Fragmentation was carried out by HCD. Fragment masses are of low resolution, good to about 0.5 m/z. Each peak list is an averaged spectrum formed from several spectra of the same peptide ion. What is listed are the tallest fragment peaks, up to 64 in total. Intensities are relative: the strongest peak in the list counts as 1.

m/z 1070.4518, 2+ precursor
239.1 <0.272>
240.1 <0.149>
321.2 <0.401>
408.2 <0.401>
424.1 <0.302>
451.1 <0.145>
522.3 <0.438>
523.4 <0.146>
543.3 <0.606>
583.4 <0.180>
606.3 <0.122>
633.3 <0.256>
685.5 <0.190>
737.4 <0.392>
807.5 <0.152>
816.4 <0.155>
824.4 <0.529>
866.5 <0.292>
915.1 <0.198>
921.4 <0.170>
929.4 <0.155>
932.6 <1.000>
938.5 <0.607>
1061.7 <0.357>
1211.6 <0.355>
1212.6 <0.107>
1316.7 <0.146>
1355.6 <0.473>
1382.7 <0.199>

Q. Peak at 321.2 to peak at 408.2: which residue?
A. Between the peaks lies a gap of 87.0, matching serine (S), for which the residue mass is 87.0.

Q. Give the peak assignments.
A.
321.2  y3
408.2  y4
522.3  y5
737.4  y7
824.4  y8
938.5  y9
1211.6  y11
606.3  y11^2
1382.7  y13
932.6  y17^2
543.3  b4
929.4  b8
1316.7  b11
633.3  y6-NH3
921.4  y9-NH3
1061.7  parent-H2O^2
523.4  y5+i
1212.6  y11+i

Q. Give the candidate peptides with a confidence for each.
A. FEHETNGNSWNSSQNSSSK
ID confidence: high, 99%

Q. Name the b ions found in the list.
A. b4, b8 and b11.